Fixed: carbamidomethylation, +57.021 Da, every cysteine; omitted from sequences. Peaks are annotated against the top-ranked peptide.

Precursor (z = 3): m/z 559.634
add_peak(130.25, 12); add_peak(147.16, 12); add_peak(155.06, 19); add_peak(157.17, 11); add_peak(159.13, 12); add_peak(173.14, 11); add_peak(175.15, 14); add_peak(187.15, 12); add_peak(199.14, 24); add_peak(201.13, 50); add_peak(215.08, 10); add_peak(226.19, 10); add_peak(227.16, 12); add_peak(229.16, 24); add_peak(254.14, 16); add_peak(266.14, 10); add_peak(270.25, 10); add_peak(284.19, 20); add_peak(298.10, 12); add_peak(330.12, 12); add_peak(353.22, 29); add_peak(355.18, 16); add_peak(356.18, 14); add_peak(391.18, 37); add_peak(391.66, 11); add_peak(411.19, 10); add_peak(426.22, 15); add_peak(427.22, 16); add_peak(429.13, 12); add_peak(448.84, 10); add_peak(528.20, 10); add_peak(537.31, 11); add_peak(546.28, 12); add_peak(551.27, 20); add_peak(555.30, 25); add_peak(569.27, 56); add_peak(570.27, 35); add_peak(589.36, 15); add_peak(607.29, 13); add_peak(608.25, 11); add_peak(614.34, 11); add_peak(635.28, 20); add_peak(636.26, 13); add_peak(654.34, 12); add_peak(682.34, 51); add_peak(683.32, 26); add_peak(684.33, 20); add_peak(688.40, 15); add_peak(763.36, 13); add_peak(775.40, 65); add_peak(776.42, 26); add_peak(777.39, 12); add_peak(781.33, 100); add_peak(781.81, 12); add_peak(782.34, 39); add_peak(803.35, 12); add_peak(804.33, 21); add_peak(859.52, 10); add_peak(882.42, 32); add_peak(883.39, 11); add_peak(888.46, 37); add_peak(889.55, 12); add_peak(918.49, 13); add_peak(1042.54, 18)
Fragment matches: 147.16 (y1), 155.06 (b2), 226.19 (a3), 254.14 (b3), 266.14 (y2-H2O), 284.19 (y2), 353.22 (b4), 355.18 (y3), 391.18 (y7 2+), 426.22 (y4), 448.84 (b9 2+), 551.27 (b6-H2O), 555.30 (y5), 569.27 (b6), 682.34 (b7), 683.32 (b7 13C), 684.33 (y6), 688.40 (b14-H2O 2+), 763.36 (y7-H2O), 781.33 (y7), 882.42 (y8), 883.39 (y8 13C)
Putative peptide: PGVVSELLTPEEAAHK
Confidence: 0.99
Competing matches: n/a
Modifications: none | Calculated monoisotopic mass: 1675.8781 Da | Bonds covered: 13 of 15 | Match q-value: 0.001 | Measured neutral mass: 1675.880 Da | Order not shown by the fragments: P1-G2, S5-E6

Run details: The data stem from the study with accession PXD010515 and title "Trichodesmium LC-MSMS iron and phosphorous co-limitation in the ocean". The sample material stems from Trichodesmium erythraeum IMS101. Conditions of this sample: strain: IMS101. The digest was prepared with trypsin. Data acquired on Orbitrap Fusion. Fragments were measured at unit resolution, so match them within 0.5 m/z.